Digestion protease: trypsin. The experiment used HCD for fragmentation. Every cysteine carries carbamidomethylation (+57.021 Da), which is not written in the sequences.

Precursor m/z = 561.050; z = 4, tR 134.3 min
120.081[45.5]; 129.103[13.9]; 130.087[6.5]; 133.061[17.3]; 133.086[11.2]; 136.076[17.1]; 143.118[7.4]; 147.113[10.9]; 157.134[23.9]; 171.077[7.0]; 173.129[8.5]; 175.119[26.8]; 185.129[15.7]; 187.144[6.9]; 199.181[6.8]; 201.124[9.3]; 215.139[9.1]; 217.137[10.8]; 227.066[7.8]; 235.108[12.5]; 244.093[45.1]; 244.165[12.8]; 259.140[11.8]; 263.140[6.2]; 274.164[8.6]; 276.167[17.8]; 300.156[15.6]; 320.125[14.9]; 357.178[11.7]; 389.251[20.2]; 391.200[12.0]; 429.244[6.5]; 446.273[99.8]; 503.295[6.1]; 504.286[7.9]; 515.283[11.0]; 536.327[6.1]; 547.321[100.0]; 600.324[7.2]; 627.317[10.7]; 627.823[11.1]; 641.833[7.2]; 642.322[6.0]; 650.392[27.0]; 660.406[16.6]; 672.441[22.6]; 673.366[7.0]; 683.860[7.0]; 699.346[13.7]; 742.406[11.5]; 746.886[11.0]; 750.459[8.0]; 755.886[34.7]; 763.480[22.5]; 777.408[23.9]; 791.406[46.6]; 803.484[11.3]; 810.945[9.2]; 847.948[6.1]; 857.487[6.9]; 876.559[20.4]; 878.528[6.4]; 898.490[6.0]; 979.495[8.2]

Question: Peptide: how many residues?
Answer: The peptide has 21 residues.

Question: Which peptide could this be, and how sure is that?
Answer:
1. LADFGVLHRN[Deamidated]ELSGALTGLTR | fairly confident, 90%

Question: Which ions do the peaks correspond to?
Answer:
- y1 +R, 175.119
- y2 +T, 276.167
- y3 +L, 389.251
- y4 +G, 446.273
- y5 +T, 547.321
- y5++, 274.164
- y6 +L, 660.406
- b2 +LA, 185.129
- b3 +D, 300.156
- b11++, 627.317
- b12++ +L, 683.860
- b14++ +SG, 755.886
- b15++ +A, 791.406
- b16++ +L, 847.948
- y2-NH3, 259.140
- y4-NH3, 429.244
- y9-H2O, 857.487
- y15-H2O++, 810.945
- b14-H2O++, 746.886
- a2, 157.134
- internal LS-CO, 173.129
- internal LT-CO, 187.144
- internal LS, 201.124
- internal LT, 215.139
- internal DFG, 320.125
- immonium F, 120.081
- b11++ M+1, 627.823

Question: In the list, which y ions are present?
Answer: y1, y2, y3, y4, y5 and y6.

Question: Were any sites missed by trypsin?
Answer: Missed after R9; count 1.

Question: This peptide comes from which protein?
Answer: Threonine--tRNA ligase 1, cytoplasmic (TARS1, P26639), residues 434 to 454.